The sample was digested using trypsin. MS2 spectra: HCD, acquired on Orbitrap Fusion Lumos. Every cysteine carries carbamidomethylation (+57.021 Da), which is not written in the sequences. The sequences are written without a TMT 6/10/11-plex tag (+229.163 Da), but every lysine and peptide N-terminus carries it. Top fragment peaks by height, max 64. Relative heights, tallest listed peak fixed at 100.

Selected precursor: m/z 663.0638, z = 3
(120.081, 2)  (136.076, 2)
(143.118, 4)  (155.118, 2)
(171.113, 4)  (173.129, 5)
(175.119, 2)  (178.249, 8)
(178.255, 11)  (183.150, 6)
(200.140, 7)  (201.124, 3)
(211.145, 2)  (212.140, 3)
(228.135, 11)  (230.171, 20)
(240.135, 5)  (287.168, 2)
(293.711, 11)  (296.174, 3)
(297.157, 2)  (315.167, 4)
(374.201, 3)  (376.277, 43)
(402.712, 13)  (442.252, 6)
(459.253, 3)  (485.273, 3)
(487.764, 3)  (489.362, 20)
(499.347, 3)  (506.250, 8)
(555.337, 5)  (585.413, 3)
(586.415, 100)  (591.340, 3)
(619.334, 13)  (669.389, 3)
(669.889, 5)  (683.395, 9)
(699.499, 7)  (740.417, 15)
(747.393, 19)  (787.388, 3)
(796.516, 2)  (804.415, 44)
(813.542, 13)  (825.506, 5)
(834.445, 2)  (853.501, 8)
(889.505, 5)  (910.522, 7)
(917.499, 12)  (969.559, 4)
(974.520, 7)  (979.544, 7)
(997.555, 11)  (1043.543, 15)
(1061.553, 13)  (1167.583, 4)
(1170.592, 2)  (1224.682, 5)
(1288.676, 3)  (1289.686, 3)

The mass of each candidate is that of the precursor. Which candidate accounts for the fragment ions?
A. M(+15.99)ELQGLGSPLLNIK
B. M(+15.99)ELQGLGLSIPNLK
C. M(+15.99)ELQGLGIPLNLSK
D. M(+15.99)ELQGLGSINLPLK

The peptide is M(+15.99)ELQGLGSINLPLK (D). Totals of matched b and y ions: 9 for A, 9 for B, 7 for C and 14 for D.

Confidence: very high
Peak identities: int(GL-CO) at 143.118, int(GL) at 171.113, int(SI-CO) at 173.129, int(LP-CO) at 183.150, int(IN-CO) at 200.140, int(SI) at 201.124, int(LP) at 211.145, int(IN) at 228.135, tag ion at 230.171, y3^2+ at 293.711, int(SIN-H2O) at 297.157, int(SIN) at 315.167, y1 at 376.277, b2-CH4SO at 442.252, y2 at 489.362, b2 at 506.250, b3-CH4SO at 555.337, y3 at 586.415, a3 at 591.340, b3 at 619.334, b4-CH4SO at 683.395, y4 at 699.499, b5-CH4SO at 740.417, b4 at 747.393, b5-NH3 at 787.388, y5-NH3 at 796.516, b5 at 804.415, y5 at 813.542, b6-CH4SO at 853.501, a6 at 889.505, b7-CH4SO at 910.522, b6 at 917.499, b7 at 974.520, b8-CH4SO at 997.555, b8-H2O at 1043.543, b8 at 1061.553, b10-CH4SO at 1224.682, b10 at 1288.676, b10 isotope at 1289.686